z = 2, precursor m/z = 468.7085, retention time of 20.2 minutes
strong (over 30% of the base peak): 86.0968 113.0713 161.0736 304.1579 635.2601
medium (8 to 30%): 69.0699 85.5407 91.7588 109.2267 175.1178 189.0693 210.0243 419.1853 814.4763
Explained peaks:
86.0968,L/I immonium
161.0736,a2
175.1178,y1
189.0693,b2
304.1579,y2
419.1853,y3
635.2601,y5
Suggested sequence: GMITDDER (99%)
Modified residues: none; Chemical formula: C36H61N11O16S; Theoretical neutral mass: 935.4018 Da; Error: +0.6 ppm; Explained intensity: 67%; Backbone bonds with an ion: 5 of 7; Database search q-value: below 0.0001; Taxon: Streptococcus pneumoniae; Residues whose order the peaks leave open: G1-M2, T4-D5

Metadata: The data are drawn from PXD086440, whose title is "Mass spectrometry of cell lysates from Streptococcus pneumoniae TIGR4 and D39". Organisms in this study: Streptococcus pneumoniae TIGR4 and Streptococcus pneumoniae D39. Conditions of this sample: strain: D39; genotype: wild type; material: cell lysate; extract: size-exclusion fractions 4-5, >10 kDa, SDS-PAGE band. Digested with trypsin. The experiment used Q Exactive HF as its mass spectrometer.